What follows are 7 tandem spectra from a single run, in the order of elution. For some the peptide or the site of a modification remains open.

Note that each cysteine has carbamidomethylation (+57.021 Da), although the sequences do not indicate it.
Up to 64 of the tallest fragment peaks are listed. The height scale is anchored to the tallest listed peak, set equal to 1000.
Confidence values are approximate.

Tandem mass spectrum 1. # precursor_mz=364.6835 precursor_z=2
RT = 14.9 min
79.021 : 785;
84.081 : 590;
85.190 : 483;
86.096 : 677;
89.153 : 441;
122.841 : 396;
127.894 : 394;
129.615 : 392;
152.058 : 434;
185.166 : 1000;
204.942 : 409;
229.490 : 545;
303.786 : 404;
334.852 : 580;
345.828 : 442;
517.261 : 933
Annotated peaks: 517.261 y5, 84.081 Imm-K-NH3
Call: NPDSPAK [toss-up]
Precursor neutral mass: 727.352 Da

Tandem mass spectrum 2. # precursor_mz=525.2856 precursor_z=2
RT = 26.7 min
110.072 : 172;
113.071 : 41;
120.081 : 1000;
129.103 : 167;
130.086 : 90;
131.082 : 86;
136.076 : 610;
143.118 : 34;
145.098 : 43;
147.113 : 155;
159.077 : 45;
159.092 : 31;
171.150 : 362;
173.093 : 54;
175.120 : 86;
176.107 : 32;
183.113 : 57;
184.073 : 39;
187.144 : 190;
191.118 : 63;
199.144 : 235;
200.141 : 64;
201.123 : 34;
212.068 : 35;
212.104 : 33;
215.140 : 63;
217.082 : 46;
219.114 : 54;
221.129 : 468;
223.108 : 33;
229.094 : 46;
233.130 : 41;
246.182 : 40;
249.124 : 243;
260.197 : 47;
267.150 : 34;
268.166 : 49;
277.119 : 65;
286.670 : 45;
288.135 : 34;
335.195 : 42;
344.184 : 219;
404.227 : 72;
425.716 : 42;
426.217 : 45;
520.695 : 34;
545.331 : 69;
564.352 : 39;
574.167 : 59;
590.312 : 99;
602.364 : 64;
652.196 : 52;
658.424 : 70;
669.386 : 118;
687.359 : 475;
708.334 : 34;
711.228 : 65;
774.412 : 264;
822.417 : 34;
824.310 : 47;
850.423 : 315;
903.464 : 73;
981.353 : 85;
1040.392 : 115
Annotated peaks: 147.113 y1 +K, 246.182 y2 +V, 545.331 y5 +EGI, 229.094 b2 +NN, 903.464 b8, 129.103 y1-H2O, 130.086 y1-NH3, 212.068 b2-NH3, 136.076 Imm-Y
Call: NNYIEGIVK [near certain]
Molecular formula: C47H76N12O15; Cleavages seen: 4 of 8; Precursor neutral mass: 1048.557 Da

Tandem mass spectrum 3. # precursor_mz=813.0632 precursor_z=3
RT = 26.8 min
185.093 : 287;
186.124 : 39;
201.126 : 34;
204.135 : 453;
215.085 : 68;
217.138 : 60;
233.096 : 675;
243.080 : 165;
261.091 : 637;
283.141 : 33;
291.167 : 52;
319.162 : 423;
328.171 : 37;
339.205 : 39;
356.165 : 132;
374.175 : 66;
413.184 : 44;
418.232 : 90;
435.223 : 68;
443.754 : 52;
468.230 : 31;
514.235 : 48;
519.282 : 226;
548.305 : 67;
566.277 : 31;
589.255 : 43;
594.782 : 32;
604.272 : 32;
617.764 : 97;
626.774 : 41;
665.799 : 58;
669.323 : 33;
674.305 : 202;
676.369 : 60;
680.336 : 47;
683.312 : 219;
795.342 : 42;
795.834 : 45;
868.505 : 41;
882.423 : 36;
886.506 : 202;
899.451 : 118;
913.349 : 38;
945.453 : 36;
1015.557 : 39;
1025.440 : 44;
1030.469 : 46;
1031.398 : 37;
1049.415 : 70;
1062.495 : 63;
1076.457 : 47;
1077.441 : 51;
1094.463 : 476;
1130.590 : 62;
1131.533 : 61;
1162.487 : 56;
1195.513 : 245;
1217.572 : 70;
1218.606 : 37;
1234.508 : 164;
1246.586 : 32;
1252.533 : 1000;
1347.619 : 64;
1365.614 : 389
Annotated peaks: 435.223 y4, 548.305 y5 +L, 676.369 y6 +Q, 886.506 y8 +PI, 443.754 y8 2+, 1015.557 y9 +E, 1130.590 y10 +D, 899.451 b8, 1062.495 b9 +Y, 945.453 b17 2+, 868.505 y8-H2O, 882.423 b8-NH3, 1131.533 b10-H2O, 566.277 b10-H2O 2+
Call: LNLHNSGYYSASDEPIQLSSNK [very likely]
Molecular formula: C105H161N29O38; Cleavages seen: 8 of 21; Precursor neutral mass: 2436.168 Da

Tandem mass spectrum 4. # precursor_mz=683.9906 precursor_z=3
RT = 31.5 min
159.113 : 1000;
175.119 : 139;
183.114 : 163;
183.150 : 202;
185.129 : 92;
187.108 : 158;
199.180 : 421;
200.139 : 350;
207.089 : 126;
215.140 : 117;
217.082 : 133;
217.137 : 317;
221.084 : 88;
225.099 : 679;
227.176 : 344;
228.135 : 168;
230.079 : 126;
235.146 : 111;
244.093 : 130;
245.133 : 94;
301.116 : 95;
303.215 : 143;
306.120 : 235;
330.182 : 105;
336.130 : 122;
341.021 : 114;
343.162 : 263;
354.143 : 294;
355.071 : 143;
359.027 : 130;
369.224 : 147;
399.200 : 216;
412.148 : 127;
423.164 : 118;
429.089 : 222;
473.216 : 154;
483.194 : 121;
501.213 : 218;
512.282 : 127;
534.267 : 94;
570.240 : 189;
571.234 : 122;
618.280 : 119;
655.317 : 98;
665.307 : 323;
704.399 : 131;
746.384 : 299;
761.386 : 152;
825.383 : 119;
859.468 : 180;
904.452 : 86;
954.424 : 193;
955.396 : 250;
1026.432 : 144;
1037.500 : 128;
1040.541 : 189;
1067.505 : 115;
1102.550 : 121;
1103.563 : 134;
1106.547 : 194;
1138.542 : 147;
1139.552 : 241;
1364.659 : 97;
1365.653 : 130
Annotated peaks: 399.200 y3 +HDK, 512.282 y4 +L, 330.182 y5 2+ +F, 746.384 y6 +S, 859.468 y7 +L, 1102.550 y9 +NE, 1364.659 y11 +DF, 187.108 b2 +SV, 159.113 a2, 1103.563 y9 isotope, 1365.653 y11 isotope
Call: SVQGDQADFNELSFLHDK [very likely]
Molecular formula: C89H132N24O32; Cleavages seen: 8 of 17; Precursor neutral mass: 2048.950 Da

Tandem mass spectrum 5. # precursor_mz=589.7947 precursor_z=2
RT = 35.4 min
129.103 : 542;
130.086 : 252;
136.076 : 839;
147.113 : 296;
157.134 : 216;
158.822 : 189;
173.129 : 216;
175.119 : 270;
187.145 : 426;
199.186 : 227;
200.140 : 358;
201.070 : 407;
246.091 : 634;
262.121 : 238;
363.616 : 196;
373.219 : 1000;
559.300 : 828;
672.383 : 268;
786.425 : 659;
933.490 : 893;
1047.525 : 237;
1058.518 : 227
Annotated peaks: 175.119 y1 +R, 373.219 y3 +PT, 559.300 y4 +W, 672.383 y5 +L, 786.425 y6 +N, 933.490 y7 +F, 246.091 b2 +MN, 262.121 int(NF)
Call: MNFNLWPTR [near certain]
Molecular formula: C54H79N15O13S; Cleavages seen: 6 of 8; Precursor neutral mass: 1177.575 Da

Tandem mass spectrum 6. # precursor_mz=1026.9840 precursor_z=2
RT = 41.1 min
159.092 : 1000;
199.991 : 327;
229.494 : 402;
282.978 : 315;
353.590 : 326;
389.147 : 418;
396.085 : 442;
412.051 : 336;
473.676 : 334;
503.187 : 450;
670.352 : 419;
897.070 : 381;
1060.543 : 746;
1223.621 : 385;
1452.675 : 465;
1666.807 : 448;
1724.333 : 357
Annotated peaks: 670.352 y5, 1060.543 y8 +YNI, 1223.621 y9 +Y, 503.187 b4, 389.147 int(SWD), 159.092 Imm-W
Call: NSWDVNNYYNIFNYVK [very likely]
Molecular formula: C96H129N23O28; Cleavages seen: 4 of 15; Precursor neutral mass: 2051.953 Da

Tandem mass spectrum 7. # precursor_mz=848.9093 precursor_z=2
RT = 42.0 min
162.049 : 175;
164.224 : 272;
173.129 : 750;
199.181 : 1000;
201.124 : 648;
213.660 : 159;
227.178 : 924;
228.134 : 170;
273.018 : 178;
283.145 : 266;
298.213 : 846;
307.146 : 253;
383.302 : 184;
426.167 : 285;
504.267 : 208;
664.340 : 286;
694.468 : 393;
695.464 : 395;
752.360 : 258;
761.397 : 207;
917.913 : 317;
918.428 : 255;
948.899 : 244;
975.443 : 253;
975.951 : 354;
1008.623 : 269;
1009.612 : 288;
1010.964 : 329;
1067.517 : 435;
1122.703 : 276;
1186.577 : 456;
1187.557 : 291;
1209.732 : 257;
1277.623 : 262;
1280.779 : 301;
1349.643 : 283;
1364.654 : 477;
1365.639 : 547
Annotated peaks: 307.146 y2 +CK, 761.397 y6, 1186.577 y9 +DFY, 1349.643 y10 +Y, 201.124 b2 +SL, 918.428 b7-H2O, 173.129 a2
Call: SLFYDFYNNLLCK [very likely]
Molecular formula: C80H113N17O22S; Cleavages seen: 5 of 12; Precursor neutral mass: 1695.804 Da

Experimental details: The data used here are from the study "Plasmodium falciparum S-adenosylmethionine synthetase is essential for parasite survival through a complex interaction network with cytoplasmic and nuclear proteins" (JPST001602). Sample conditions: organism: Plasmodium falciparum; strain: NF54; extract: streptavidin pull-down of biotinylated proteins; method: nanoLC-MS/MS Orbitrap Exploris 480 DDA positive mode. Protein digestion was performed with trypsin. Fragment ions were generated by HCD.